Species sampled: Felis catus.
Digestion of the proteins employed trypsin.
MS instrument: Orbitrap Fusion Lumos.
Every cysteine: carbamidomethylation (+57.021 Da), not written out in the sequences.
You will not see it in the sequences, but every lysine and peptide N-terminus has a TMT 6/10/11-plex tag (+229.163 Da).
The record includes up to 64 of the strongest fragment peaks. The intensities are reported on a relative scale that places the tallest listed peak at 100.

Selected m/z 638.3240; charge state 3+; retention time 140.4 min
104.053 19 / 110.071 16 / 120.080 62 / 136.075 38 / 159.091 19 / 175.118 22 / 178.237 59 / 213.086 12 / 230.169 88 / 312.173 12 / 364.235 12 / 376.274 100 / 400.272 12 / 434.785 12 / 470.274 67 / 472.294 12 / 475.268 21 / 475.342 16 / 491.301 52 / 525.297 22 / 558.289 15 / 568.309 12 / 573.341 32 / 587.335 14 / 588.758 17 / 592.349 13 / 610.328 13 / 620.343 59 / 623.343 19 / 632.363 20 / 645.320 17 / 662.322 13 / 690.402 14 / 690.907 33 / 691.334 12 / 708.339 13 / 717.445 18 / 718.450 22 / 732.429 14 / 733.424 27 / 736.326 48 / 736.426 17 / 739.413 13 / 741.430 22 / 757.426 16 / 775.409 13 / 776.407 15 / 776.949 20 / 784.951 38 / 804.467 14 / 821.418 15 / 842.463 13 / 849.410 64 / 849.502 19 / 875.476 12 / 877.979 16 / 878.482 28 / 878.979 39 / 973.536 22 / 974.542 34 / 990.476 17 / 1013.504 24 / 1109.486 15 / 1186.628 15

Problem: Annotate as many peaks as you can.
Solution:
mz,ion
376.27,y1 +K
491.30,y2 +D
620.34,y3 +E
733.42,y4 +L
804.47,y5 +A
736.33,b4
849.41,b5 +L
1109.49,b7 +ME
558.29,b3-H2O
821.42,a5
104.05,immonium M
230.17,tag ion

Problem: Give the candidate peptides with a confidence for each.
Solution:
- QMSCLMEALEDK: 0.99
Probably co-isolated: VM(ox)FLLVDEETDK/3 at m/z 638.35, with y3 592.35, b3 623.34, b4 736.43, b5 849.50